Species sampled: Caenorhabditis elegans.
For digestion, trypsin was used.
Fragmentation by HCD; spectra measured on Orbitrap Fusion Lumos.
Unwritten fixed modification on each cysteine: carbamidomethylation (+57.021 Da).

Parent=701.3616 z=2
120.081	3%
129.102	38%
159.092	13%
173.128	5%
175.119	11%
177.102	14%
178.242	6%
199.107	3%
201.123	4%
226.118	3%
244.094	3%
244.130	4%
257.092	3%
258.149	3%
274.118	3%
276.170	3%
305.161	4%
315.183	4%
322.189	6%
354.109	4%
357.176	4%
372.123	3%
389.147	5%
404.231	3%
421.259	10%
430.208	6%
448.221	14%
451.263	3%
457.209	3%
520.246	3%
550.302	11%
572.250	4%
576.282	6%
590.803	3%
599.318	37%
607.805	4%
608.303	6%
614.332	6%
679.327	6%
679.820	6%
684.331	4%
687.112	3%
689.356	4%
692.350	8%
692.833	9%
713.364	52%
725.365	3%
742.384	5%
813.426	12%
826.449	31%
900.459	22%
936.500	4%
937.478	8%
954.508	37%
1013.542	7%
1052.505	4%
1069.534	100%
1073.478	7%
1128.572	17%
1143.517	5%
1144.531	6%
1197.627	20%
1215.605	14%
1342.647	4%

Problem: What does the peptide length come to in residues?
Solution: It has 11 residues.

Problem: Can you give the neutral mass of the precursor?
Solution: A neutral mass of 1400.709 Da follows from (m/z − 1.00728) × 2.

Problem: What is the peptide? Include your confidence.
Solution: GFKDQIYEVFR - very high

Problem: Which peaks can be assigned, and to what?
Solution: y1 175.119; y2 322.189; y3 421.259; y4 550.302; y5 713.364; y6 826.449; y7 954.508; y8 1069.534; y9 1197.627; y9²⁺ 599.318; b4 448.221; b5 576.282; y2-NH3 305.161; y3-NH3 404.231; y7-H2O 936.500; y7-NH3 937.478; y8-NH3 1052.505; y9-NH3²⁺ 590.803; b3-H2O 315.183; b4-H2O 430.208; a2 177.102; int DQ 244.094; int KD 244.130; int FK 276.170; int DQI 357.176; int DQIY 520.246; imm F 120.081

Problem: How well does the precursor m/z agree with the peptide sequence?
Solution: m/z calculated: 701.3617. Resulting error: -0.1 ppm.

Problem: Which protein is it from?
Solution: Eukaryotic initiation factor 4A (inf-1, P27639), residues 187 to 197 (shared; other genes: 1).

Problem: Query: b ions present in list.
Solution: b4 and b5.